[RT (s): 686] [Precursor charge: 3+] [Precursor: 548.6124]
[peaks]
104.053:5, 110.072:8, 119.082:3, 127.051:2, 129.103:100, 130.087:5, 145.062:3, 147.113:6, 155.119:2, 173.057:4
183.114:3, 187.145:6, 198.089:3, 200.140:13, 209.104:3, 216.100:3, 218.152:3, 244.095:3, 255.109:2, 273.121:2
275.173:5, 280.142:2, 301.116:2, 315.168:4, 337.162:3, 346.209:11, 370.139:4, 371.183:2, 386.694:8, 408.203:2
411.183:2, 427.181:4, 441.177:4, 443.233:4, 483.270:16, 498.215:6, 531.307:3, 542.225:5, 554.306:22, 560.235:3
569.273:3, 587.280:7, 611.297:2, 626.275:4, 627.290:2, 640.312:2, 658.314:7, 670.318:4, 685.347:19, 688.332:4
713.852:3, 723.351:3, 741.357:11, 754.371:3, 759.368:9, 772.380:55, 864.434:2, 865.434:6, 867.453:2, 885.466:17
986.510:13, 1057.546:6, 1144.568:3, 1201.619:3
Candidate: AKN(+0.98)GAGSATLSMAHAGAK
Estimated probability: 0.98
Monoisotopic mass: 1642.8097 Da
Precursor error: +3.4 ppm
Matched intensity: 86%
Cleavages seen: 15 of 17
Protein: Malate dehydrogenase, mitochondrial (MDH1, P17505)
Protein positions: 234-251
Protein's organism: Saccharomyces cerevisiae
Neutral mass: 1642.815 Da
Order not shown by the fragments: A1-K2, G4-A5
Assignments:
147.113 y1
218.152 y2
275.173 y3
346.209 y4
483.270 y5
554.306 y6
685.347 y7
772.380 y8
386.694 y8^2
885.466 y9
986.510 y10
1057.546 y11
1144.568 y12
1201.619 y13
200.140 b2
315.168 b3
443.233 b5
587.280 b7
658.314 b8
759.368 b9
713.852 b16^2
129.103 y1-H2O
130.087 y1-NH3
754.371 y8-H2O
867.453 y9-H2O
183.114 b2-NH3
569.273 b7-H2O
640.312 b8-H2O
741.357 b9-H2O
371.183 b9-H2O^2
127.051 int. GS-H2O
145.062 int. GS
173.057 int. N(+0.98)G
198.089 int. AGS-H2O
209.104 int. AH
216.100 int. AGS
244.095 int. N(+0.98)GA
273.121 int. GAGS
280.142 int. AHA
301.116 int. N(+0.98)GAG
337.162 int. AHAG
411.183 int. MAHA
427.181 int. SMAH
104.053 Imm-M
110.072 Imm-H

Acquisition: The sample material stems from Saccharomyces cerevisiae. Sample conditions: material: mitochondria; genotype: wild type; method: Orbitrap Exploris 480, DDA positive mode. Digestion was done with trypsin. Dissociation method: HCD.